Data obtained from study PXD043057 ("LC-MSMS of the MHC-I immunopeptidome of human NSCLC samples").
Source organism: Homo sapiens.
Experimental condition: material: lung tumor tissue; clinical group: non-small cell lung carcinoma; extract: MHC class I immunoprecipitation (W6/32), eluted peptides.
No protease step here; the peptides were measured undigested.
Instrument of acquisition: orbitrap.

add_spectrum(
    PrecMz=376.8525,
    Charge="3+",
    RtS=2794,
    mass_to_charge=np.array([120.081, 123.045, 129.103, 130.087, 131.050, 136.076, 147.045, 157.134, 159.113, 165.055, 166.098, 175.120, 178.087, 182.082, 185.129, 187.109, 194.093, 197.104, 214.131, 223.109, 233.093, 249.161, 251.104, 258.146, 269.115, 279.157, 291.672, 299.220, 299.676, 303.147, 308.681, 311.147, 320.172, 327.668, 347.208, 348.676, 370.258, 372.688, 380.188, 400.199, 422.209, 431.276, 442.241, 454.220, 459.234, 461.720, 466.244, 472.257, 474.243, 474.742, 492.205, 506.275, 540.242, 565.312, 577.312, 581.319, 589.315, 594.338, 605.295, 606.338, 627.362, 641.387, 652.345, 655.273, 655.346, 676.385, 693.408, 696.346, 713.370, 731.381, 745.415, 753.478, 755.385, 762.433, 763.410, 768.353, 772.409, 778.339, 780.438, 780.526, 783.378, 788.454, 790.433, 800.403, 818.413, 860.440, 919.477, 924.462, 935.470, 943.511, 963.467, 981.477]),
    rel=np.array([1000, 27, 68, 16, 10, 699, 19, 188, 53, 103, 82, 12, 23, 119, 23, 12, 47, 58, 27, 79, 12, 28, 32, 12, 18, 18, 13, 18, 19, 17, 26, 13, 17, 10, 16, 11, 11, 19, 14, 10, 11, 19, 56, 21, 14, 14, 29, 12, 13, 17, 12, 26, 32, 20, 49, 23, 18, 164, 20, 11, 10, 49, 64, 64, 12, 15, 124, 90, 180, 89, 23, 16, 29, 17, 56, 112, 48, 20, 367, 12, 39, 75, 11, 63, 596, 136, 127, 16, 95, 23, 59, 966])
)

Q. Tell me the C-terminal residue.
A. Tyrosine, symbol Y.

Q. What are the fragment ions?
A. 182.082 y1 +Y; 269.115 y2 +S; 540.242 y4 +RD; 655.273 y5 +D; 768.353 y6 +I; 924.462 y7 +R; 981.477 y8 +G; 589.315 b5; 745.415 b6 +R; 860.440 b7 +D; 474.243 b8++ +S; 251.104 y2-H2O; 454.220 y7-NH3++; 963.467 y8-H2O; 422.209 b7-NH3++; 214.131 int. GR; 442.241 int. GRID; 120.081 F immonium; 136.076 Y immonium

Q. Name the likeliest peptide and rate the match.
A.
- FGRIDRDSY: 0.99

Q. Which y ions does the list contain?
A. y1, y2, y4, y5, y6, y7 and y8.